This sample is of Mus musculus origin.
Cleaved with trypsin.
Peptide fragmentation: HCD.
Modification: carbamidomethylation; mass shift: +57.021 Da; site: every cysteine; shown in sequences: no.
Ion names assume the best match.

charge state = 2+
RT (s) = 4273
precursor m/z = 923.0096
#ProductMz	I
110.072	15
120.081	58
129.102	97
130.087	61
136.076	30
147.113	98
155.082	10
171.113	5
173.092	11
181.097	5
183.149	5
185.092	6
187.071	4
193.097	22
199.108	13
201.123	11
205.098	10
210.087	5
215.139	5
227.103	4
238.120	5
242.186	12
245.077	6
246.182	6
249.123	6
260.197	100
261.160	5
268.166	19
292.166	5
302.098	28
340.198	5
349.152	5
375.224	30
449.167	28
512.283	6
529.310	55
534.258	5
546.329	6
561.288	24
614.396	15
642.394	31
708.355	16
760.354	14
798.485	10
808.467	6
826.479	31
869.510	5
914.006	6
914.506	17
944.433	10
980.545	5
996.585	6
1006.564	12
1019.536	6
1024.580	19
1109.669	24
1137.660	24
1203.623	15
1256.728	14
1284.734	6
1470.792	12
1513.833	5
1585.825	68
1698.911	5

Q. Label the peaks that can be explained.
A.
ion	m/z
y2	260.20
y1	147.11
y1-H2O	129.10
b15	1585.83
y1-NH3	130.09
imm(F)	120.08
b5	529.31
b8	826.48
b6	642.39
y3	375.22
internal GED	302.10
internal FGED	449.17
y5	561.29
a11	1109.67
b11	1137.66
b10	1024.58
b3-H2O	268.17
y6	708.36
y11	1203.62
a6	614.40
internal PT	199.11
b14	1470.79
b10-H2O	1006.56
y2-H2O	242.19
internal LS	201.12
b2	173.09
internal FG	205.10
a8	798.49
b2-H2O	155.08
internal ED	245.08
a10	996.59
p-H2O++	914.01
b12	1284.73
b5-NH3	512.28
y9	1019.54
internal PS	185.09
b8-H2O	808.47
internal LF	261.16
internal PT-H2O	181.10
internal TL	215.14
internal PT-CO	171.11
b16	1698.91
internal GE	187.07

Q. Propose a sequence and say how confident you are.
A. ATLSRIPSPTLFGEDIK
P(correct): 0.99

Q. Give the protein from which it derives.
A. Sucrase-isomaltase, intestinal (Sis, F8VQM5), residues 118 to 134.

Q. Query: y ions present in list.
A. y1, y2, y3, y5, y6, y9 and y11.